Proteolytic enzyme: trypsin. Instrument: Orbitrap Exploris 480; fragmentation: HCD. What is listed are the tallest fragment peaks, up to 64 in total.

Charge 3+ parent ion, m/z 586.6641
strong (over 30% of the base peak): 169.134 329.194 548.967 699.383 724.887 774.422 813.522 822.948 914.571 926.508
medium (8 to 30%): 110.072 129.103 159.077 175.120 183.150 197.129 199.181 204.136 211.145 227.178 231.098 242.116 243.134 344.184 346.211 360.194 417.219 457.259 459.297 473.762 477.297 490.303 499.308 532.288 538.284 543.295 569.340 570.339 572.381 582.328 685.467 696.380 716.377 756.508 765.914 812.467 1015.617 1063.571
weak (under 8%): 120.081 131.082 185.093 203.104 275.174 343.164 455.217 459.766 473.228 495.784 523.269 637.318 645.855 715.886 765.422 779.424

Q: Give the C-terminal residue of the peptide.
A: Arginine, symbol R.

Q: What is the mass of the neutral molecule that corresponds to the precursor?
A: Taking the proton mass 1.00728 off the m/z and then multiplying by 3 gives 1756.970 Da.

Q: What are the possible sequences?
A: IPVGTNLHNIELQPGR
Chance of being right: 99%
Could also be: -

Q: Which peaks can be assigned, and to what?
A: {"110.072": "H immonium", "169.134": "internal-PV-28", "175.120": "y1", "183.150": "a2", "197.129": "internal-PV", "211.145": "b2", "243.134": "internal-IE", "329.194": "y3", "457.259": "y4", "473.762": "b9^2", "532.288": "y9^2", "548.967": "y15^3", "570.339": "y5", "582.328": "b6", "645.855": "y11^2", "696.380": "y12^2", "699.383": "y6", "715.886": "y13-18^2", "716.377": "y13-17^2", "724.887": "y13^2", "765.422": "y14-18^2", "765.914": "y14-17^2", "774.422": "y14^2", "812.467": "y7", "822.948": "y15^2", "926.508": "y8", "1063.571": "y9"}
Likely co-fragmented peptide: ASTTGALILAAGK, charge 2, m/z 587.35; its peaks: b2 159.077, y2 204.136, y3 275.174, y4 346.211, y5 459.297, y6 572.381, y7 685.467, y9 813.522, y10 914.571, y11 1015.617